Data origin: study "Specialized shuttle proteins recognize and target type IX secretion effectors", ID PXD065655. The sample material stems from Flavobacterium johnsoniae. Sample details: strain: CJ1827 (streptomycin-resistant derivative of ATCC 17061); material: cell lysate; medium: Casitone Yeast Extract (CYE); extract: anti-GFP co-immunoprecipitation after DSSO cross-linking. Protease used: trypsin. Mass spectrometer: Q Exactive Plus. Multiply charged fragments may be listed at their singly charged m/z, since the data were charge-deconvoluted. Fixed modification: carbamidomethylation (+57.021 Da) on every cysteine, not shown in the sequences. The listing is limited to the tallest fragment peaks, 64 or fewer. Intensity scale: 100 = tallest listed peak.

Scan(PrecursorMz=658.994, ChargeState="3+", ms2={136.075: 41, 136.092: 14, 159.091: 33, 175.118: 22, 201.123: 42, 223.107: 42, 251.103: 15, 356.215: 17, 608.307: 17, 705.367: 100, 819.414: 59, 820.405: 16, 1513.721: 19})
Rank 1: SYQTYTLWLNPYQAAR (confidence 0.90)
PTMs: none
Monoisotopic mass: 1973.9636 Da
Intensity explained: 80%
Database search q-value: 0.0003
Source protein: Iron complex outermembrane recepter protein (SAMN05444388_10524, A0A1M5NJI6)
Protein positions: 399-414
Residues whose order the peaks leave open: S1-Y2, Q3-L9, Y12-A15
Interpreted peaks: {"y1": 175.118, "y5": 608.307, "y6": 705.367, "y7": 819.414, "b2": 251.103, "b12-17": 1513.721, "a2": 223.107, "immonium Y": 136.075, "immonium W": 159.091}